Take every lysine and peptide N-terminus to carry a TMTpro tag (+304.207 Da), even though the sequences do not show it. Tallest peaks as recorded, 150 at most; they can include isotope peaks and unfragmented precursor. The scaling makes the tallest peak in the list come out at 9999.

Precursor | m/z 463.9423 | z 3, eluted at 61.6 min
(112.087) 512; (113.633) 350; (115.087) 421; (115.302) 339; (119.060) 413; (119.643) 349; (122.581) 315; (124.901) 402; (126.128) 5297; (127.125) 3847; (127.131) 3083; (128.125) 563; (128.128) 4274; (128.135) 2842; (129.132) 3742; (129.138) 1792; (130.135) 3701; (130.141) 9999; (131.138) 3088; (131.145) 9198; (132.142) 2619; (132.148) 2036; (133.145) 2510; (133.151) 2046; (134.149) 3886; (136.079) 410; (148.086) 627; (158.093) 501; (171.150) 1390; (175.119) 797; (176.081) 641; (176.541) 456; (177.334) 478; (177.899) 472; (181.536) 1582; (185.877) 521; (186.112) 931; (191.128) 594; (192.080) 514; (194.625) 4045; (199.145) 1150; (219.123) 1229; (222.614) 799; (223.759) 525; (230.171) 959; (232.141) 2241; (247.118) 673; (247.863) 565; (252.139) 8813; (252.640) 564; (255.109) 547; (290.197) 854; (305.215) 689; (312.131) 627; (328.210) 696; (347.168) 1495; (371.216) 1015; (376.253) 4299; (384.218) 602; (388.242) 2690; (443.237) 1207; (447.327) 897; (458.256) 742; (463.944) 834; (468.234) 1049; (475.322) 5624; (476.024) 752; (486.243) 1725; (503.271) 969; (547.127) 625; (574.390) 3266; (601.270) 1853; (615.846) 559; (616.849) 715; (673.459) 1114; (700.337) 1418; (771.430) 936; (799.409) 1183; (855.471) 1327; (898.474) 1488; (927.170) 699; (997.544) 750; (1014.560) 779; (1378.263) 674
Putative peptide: AVVVVDDRGR
Confidence in the match: high
Competing matches: none in contention
Mods: only the fixed ones | Theoretical neutral mass: 1388.8061 Da | Explained intensity: 81% | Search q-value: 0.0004 | Protein's organism: Mus musculus | Order taken from the database: V5-D6
Identified fragments:
reporter ion	130.14
reporter ion	131.15
y4^2	252.14
b2	475.32
reporter ion	126.13
b1	376.25
reporter ion	128.13
y3^2	194.63
reporter ion	134.15
reporter ion	127.13
reporter ion	129.13
reporter ion	130.14
b3	574.39
reporter ion	131.14
reporter ion	127.13
reporter ion	128.14
y3	388.24
reporter ion	132.14
reporter ion	133.15
y2	232.14
reporter ion	133.15
reporter ion	132.15
y5-NH3	601.27
reporter ion	129.14
y4-NH3	486.24
y8-NH3	898.47
y6-NH3	700.34
int VV-CO	171.15
y7-NH3	799.41
int VV	199.15
b4	673.46
y3-NH3	371.22
y4	503.27
y3-NH3^2	186.11
a2	447.33
precursor^3	463.94
y1	175.12
y9-NH3	997.54
y8^2	458.26
intact tag	305.22
y4^2 iso1	252.64
reporter ion	128.13
imm(R-NH3)	112.09
y1-NH3	158.09

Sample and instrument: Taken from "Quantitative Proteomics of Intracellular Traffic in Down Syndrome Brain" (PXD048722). The sample was taken from Mus musculus. The study asks whether chronic fluoxetine treatment in young adulthood changes the synaptic proteome of the cerebral cortex in the Ts65Dn Down syndrome mouse model compared with euploid littermates. Male trisomic and euploid mice received fluoxetine or water from 28 to 88 days of age (4 per group), and synaptic fractions were compared by multiplexed quantitative proteomics. Conditions of this sample: strain: Ts65Dn x B6C3F1 offspring; material: cerebral cortex synaptic fraction; extract: Triton-insoluble synaptic fraction. Protease: trypsin. The peptides were measured on Orbitrap Fusion.